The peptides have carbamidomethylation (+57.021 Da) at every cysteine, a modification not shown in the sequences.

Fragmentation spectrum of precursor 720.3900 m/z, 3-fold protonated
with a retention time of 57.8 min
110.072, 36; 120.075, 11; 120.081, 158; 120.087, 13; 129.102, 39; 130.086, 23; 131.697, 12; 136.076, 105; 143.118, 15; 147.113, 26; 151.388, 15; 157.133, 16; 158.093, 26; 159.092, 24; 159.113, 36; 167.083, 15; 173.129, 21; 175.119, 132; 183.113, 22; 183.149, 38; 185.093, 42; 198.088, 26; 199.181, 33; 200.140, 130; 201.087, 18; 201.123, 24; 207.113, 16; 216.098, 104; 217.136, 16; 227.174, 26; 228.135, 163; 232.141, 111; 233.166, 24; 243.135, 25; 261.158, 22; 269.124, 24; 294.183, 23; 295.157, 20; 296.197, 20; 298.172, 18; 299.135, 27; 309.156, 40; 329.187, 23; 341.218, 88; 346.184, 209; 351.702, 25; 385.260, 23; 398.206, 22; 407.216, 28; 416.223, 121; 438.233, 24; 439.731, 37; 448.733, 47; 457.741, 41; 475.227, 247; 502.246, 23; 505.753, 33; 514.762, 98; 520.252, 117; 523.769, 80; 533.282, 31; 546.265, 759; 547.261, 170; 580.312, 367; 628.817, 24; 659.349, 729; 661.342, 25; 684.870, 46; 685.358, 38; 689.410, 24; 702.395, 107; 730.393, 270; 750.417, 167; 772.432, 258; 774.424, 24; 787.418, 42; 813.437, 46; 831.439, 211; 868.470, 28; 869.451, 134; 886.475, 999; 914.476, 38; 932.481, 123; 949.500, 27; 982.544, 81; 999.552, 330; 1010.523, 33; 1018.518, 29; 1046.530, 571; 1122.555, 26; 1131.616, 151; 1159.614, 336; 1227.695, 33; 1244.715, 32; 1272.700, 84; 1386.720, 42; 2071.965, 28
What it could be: {"ERFSPLTTNLINLLAENGR selected as M+1": "high"}
PTMs: none
Formula: C94H156N28O30
Backbone bonds with an ion: 15 of 18
Species: Homo sapiens
Stretches of unproven order: E1-S4
Fragment ions: 120.081 -> immonium F; 158.093 -> y(1)-NH3; 167.083 -> internal-SP-H2O; 175.119 -> y(1); 185.093 -> internal-SP; 198.088 -> internal-TN-H2O; 199.181 -> internal-LI-CO; 200.140 -> internal-NL-CO; 201.087 -> internal-AE; 216.098 -> internal-TN; 227.174 -> internal-LI; 228.135 -> internal-NL; 232.141 -> y(2); 269.124 -> b(2)-NH3; 309.156 -> b(5)²⁺; 341.218 -> internal-NLI; 346.184 -> y(3); 407.216 -> b(7)-H2O²⁺; 416.223 -> b(7)²⁺; 457.741 -> b(8)-H2O²⁺; 475.227 -> y(4); 502.246 -> b(4)-H2O; 514.762 -> b(9)-H2O²⁺; 520.252 -> b(4); 523.769 -> b(9)²⁺; 546.265 -> y(5); 580.312 -> b(10)²⁺; 659.349 -> y(6); 684.870 -> b(12)-H2O²⁺; 685.358 -> b(12)-NH3²⁺; 702.395 -> a(6); 730.393 -> b(6); 750.417 -> b(13)²⁺; 772.432 -> y(7); 831.439 -> b(7); 868.470 -> y(8)-H2O; 869.451 -> y(8)-NH3; 886.475 -> y(8); 914.476 -> b(8)-H2O; 932.481 -> b(8); 982.544 -> y(9)-NH3; 999.552 -> y(9); 1046.530 -> b(9); 1131.616 -> a(10); 1159.614 -> b(10); 1272.700 -> b(11)

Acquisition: The sample analysed here came from Homo sapiens. The peptides result from digestion with trypsin. Ion dissociation was performed by HCD.